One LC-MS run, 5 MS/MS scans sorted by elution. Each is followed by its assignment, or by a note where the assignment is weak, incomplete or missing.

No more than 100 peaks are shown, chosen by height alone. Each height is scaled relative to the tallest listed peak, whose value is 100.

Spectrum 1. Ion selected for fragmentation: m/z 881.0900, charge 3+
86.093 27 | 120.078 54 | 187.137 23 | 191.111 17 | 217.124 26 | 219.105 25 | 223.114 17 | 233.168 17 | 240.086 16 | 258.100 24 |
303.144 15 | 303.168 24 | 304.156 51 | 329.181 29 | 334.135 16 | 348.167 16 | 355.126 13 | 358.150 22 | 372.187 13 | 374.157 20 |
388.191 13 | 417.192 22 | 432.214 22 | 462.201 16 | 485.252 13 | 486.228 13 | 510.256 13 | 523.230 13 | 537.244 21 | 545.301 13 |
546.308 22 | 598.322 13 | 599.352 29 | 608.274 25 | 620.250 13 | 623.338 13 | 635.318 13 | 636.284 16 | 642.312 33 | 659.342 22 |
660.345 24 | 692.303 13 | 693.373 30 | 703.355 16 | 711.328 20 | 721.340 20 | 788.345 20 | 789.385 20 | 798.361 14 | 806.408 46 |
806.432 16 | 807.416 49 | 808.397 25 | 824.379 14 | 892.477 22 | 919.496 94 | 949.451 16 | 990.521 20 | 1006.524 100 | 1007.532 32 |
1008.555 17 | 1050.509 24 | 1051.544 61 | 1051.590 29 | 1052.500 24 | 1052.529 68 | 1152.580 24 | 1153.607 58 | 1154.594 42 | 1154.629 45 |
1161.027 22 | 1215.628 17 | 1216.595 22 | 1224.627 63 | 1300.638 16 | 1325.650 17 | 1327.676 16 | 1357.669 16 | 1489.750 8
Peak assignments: 304.156 -> y2 +ER | 432.214 -> y3 +Q | 545.301 -> y4 +I | 659.342 -> y5 +N | 806.408 -> y6 +F | 919.496 -> y7 +L | 1006.524 -> y8 +S | 1153.607 -> y9 +F | 1224.627 -> y10 +A | 372.187 -> b4 | 642.312 -> y5-NH3 | 789.385 -> y6-NH3 | 86.093 -> imm. L/I | 120.078 -> imm. F | 1007.532 -> y8+i
Top hit: KN(deam)GALISMENGEATAFSLFNIQER (0.75); alternatively KNGALISMEN(deam)GEATAFSLFNIQER (0.15)
Measured neutral mass: 2640.248 Da

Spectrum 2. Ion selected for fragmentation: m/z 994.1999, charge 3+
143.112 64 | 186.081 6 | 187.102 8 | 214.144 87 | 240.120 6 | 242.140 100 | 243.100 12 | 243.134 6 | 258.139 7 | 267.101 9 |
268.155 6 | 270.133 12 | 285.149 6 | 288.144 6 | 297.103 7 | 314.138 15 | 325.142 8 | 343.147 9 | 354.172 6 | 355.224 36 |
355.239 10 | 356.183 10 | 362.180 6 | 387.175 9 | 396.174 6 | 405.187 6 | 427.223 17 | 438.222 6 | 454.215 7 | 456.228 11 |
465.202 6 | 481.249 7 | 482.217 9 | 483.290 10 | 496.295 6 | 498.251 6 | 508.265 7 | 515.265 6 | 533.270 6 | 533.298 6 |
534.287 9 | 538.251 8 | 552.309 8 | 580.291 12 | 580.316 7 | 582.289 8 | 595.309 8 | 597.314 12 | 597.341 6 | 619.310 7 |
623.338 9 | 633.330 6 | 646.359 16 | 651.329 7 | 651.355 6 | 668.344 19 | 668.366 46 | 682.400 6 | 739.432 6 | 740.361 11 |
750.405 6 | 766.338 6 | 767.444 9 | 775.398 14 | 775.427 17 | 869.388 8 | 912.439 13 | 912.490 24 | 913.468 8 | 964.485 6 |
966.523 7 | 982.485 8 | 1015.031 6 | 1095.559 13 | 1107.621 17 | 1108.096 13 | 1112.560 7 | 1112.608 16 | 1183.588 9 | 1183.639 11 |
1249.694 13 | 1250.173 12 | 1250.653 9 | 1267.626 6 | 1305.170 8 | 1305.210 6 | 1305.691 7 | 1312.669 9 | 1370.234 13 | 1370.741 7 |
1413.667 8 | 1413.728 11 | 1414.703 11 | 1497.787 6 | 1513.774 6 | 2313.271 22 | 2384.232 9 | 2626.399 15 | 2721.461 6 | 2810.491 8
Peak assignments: 533.298 -> y4 | 775.427 -> y6 +EI | 912.490 -> y7 +H | 1112.608 -> y9 +TV | 1183.639 -> y10 +A | 1312.669 -> y11 +E | 1413.728 -> y12 +T | 1107.621 -> y20^2 | 2313.271 -> y21 +V | 1249.694 -> y23^2 +NA | 2626.399 -> y24 +Q | 1370.234 -> y25^2 +L | 2810.491 -> y26 +A | 355.239 -> b3 +(cam)-IAL | 483.290 -> b4 +Q | 597.341 -> b5 +N | 668.366 -> b6 +A | 767.444 -> b7 +V | 1095.559 -> y9-NH3 | 1305.170 -> y24-NH3^2 | 2721.461 -> y25-H2O | 580.316 -> b5-NH3 | 651.355 -> b6-NH3 | 750.405 -> b7-NH3 | 1370.741 -> y25^2+i
Top hit: (cam)-IALQNAVSVSSLLLTTEATVHEIKEEK (0.70)
Measured neutral mass: 2979.578 Da

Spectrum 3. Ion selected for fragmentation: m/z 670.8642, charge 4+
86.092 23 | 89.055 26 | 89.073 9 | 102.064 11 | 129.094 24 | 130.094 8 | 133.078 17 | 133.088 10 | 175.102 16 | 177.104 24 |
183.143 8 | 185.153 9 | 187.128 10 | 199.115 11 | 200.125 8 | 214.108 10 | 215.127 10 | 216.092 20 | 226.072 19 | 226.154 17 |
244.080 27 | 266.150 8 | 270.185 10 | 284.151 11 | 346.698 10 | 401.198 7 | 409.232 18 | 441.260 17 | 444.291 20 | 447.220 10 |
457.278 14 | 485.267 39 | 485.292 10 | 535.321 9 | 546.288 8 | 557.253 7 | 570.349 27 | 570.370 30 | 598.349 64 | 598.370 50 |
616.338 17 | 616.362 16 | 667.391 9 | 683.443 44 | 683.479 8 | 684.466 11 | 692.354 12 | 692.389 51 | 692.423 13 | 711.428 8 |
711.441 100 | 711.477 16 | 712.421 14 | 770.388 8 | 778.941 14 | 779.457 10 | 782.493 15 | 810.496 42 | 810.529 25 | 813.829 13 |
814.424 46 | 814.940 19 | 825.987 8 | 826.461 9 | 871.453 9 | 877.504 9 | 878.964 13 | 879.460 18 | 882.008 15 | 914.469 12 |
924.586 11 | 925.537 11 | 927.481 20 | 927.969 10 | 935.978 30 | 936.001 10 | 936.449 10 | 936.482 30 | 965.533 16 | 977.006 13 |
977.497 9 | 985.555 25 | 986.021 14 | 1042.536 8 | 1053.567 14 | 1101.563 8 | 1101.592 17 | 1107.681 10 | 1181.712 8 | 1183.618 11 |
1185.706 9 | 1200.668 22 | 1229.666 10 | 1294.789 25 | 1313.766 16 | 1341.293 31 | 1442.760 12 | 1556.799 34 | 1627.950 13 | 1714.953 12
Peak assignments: none made
Top hit: unknown
Measured neutral mass: 2679.428 Da

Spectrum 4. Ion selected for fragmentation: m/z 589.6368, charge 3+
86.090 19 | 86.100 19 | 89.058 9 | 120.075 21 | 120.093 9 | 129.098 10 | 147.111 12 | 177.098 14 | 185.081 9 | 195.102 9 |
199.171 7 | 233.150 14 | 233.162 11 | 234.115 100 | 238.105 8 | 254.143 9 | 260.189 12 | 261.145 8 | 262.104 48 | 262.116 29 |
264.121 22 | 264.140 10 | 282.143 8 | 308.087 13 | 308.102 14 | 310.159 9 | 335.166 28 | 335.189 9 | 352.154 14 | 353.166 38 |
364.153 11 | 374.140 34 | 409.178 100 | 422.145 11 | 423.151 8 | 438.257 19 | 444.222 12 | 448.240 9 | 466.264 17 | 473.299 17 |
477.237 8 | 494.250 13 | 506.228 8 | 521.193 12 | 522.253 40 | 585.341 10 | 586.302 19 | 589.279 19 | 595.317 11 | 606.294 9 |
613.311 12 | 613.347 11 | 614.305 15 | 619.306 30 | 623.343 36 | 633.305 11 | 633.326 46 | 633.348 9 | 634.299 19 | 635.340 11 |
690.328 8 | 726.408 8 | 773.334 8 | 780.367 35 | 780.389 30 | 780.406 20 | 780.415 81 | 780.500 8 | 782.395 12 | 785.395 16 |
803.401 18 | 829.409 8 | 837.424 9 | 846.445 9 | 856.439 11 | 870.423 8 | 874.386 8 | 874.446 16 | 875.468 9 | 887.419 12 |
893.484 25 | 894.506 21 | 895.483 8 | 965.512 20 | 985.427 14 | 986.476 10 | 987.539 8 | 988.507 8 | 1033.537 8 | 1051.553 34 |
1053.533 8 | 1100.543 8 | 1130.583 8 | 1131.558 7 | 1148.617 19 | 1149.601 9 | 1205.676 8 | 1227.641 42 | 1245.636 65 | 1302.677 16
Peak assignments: 147.111 -> y1 +K | 473.299 -> y4 +NVL | 633.348 -> y5 +C(cam) | 780.406 -> y6 +F | 893.484 -> y7 +L | 1051.553 -> y9 +SA | 1148.617 -> y10 +P | 623.343 -> y11^2 +P | 262.116 -> b2 +(cam)-GF | 409.178 -> b3 +F | 803.401 -> b7 | 874.446 -> b8 +A | 987.539 -> b9 +L | 1033.537 -> y9-H2O | 1130.583 -> y10-H2O | 1227.641 -> y11-H2O | 785.395 -> b7-H2O | 856.439 -> b8-H2O | 846.445 -> a8
Top hit: (cam)-GFFIPPSALFC(cam)NVLK (0.70)
Measured neutral mass: 1765.889 Da

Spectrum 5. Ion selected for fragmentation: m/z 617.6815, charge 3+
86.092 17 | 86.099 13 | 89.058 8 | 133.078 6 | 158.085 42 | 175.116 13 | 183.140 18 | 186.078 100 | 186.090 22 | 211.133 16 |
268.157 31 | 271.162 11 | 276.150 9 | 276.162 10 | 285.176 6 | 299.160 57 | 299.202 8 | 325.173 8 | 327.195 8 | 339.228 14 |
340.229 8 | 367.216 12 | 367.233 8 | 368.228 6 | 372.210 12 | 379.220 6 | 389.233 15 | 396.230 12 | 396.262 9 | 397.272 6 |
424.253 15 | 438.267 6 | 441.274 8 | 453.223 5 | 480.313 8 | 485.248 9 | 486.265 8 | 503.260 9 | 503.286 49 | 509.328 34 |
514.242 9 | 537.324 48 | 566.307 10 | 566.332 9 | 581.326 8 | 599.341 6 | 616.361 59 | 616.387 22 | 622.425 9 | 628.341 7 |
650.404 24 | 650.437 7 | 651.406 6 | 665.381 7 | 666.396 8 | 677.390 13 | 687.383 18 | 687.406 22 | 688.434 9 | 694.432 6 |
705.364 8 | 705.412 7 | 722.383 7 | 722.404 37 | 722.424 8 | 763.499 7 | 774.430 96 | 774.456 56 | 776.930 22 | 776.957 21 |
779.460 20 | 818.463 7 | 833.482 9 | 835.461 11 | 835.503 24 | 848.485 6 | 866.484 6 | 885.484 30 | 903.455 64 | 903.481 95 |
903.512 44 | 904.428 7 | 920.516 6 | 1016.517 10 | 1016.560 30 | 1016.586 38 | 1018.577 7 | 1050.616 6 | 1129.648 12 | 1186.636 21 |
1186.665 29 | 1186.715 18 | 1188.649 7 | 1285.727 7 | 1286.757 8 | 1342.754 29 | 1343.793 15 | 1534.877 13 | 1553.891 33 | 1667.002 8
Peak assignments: 175.116 -> y1 +R | 276.162 -> y2 +T | 503.286 -> y4 +NL | 687.406 -> y6 +AI | 774.456 -> y7 +S | 903.481 -> y8 +E | 1016.586 -> y9 +I | 1129.648 -> y10 +L | 1186.665 -> y11 +G | 1285.727 -> y12 +V | 1342.754 -> y13 +G | 776.957 -> y15^2 +PI | 833.482 -> y16^2 +I | 186.090 -> b2 +(cam)-GA | 396.230 -> b4 +IP | 566.332 -> b6 +IG | 665.381 -> b7 +V | 722.424 -> b8 +G | 835.503 -> b9 +L | 486.265 -> y4-NH3 | 599.341 -> y5-NH3 | 379.220 -> y7-NH3^2 | 885.484 -> y8-H2O | 1534.877 -> y15-H2O | 368.228 -> a4 | 367.233 -> internal-PIGV | 424.253 -> internal-PIGVG | 86.099 -> imm. L/I
Top hit: (cam)-GAIPIGVGLIESAINLTR (0.65)
Measured neutral mass: 1850.023 Da

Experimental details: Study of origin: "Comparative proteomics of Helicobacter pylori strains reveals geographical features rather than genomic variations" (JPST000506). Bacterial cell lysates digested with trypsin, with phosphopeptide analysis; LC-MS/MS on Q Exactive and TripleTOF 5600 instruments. Experimental condition: organism: Helicobacter pylori. Digestion of the proteins employed trypsin.